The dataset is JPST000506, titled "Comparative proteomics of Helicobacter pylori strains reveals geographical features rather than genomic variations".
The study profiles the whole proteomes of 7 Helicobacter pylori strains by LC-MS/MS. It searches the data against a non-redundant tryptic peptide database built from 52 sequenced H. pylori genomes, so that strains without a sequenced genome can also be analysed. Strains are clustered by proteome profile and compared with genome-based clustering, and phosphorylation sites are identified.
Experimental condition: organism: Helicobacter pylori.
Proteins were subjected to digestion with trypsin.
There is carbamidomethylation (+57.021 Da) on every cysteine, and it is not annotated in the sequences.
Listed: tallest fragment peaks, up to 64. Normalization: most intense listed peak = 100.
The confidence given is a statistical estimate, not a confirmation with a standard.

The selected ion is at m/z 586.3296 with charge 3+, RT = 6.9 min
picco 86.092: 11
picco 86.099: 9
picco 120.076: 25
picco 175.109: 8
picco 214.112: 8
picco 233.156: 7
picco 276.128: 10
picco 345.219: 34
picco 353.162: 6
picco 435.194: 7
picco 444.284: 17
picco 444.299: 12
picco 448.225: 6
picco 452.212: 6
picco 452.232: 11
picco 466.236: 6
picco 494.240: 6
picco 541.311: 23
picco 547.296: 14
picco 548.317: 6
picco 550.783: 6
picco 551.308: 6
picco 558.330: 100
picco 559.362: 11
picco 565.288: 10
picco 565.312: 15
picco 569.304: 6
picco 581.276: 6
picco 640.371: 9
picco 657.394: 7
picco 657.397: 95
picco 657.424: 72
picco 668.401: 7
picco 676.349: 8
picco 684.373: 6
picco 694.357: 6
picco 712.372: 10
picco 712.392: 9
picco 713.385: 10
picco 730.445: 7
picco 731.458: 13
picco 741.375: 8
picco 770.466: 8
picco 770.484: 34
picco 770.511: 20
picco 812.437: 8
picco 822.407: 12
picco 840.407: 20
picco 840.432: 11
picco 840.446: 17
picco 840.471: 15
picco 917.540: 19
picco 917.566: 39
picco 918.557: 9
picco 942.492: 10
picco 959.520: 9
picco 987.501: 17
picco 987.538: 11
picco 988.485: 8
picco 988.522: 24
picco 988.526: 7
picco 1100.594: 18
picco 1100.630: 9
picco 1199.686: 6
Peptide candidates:
1. VNHTIFQFLVNVGIR - secure
Molecular formula: C82H129N23O20
Precursor mass error: -6.5 ppm
Intensity explained: 55%
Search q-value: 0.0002
Measured neutral mass: 1755.967 Da
Residues whose order the peaks leave open: V1-N2, H3-T4, G13-R15
What each peak is: immonium L/I 86.099; b2+ 214.112; internal FQ 276.128; y3+ 345.219; b4-NH3+ 435.194; y4+ 444.299; b4+ 452.232; internal NHTI 466.236; b8++ 494.240; y5-NH3+ 541.311; b5-H2O+ 547.296; b9++ 550.783; y5+ 558.330; b5+ 565.312; y6-NH3+ 640.371; y6+ 657.397; a6+ 684.373; b6-H2O+ 694.357; b6+ 712.372; y7+ 770.484; a7+ 812.437; b7-H2O+ 822.407; b7+ 840.432; y8+ 917.566; y8+ 13C 918.557; b8+ 987.501; b9+ 1100.594; b10+ 1199.686